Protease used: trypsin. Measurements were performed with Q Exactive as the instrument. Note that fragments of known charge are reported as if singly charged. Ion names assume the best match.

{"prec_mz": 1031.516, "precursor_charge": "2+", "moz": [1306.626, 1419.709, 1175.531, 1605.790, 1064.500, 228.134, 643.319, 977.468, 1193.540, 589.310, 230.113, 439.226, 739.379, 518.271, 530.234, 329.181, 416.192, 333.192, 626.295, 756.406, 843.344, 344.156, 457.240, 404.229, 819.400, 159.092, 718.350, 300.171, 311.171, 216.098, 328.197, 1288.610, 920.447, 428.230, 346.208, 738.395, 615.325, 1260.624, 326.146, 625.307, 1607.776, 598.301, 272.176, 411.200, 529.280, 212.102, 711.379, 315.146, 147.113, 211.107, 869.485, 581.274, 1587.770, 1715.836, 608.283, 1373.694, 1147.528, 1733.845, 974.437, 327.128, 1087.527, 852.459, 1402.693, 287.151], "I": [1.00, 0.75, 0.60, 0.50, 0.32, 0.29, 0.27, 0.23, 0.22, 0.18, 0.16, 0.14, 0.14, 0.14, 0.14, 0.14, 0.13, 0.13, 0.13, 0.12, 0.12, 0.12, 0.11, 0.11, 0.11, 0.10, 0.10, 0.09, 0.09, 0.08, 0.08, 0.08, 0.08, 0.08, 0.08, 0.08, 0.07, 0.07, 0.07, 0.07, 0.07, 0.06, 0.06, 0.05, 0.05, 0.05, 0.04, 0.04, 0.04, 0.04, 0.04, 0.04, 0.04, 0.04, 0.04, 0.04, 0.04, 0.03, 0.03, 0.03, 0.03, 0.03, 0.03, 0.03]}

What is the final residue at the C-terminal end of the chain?
Residue: lysine (K).

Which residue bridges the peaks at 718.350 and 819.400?
The match is threonine (T): gap 101.050, residue mass 101.048.

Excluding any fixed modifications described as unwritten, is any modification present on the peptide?
Yes, this peptide has formylation on T8.

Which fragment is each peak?
y1 = 147.113 | y2 = 333.192 | y3 = 404.229 | y4 = 518.271 | y5 = 589.310 | y6 = 718.350 | y7 = 819.400 | y8 = 920.447 | y9 = 977.468 | y10 = 1064.500 | y11 = 1193.540 | y12 = 1306.626 | y13 = 1419.709 | y14 = 1605.790 | y15 = 1733.845 | b2 = 228.134 | b3 = 329.181 | b4 = 457.240 | b5 = 643.319 | b6 = 756.406 | b7 = 869.485 | y11-H2O = 1175.531 | y12-H2O = 1288.610 | y13-NH3 = 1402.693 | y14-H2O = 1587.770 | y15-H2O = 1715.836 | b2-NH3 = 211.107 | b3-H2O = 311.171 | b4-H2O = 439.226 | b5-H2O = 625.307 | b5-NH3 = 626.295 | b6-H2O = 738.395 | b6-NH3 = 739.379 | b7-NH3 = 852.459 | a5 = 615.325 | int TQ-H2O = 212.102 | int NT = 216.098 | int TQ = 230.113 | int WL-CO = 272.176 | int QW-CO = 287.151 | int WL = 300.171 | int QW = 315.146 | int NTQ-H2O = 326.146 | int NTQ = 344.156 | int TQW = 416.192 | int QWL = 428.230 | int TQWL = 529.280 | int NTQW = 530.234 | imm(W) = 159.092

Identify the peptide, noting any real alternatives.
{"INTQWLLT[+27.9949]SGTTEANAWK": "90%"}

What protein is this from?
Streptavidin (P22629, Streptomyces avidinii), residues 128 to 145.

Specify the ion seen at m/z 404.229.
The peak at m/z 404.229 comes from y3, that is, the last 3 residues (AWK), charge 1+.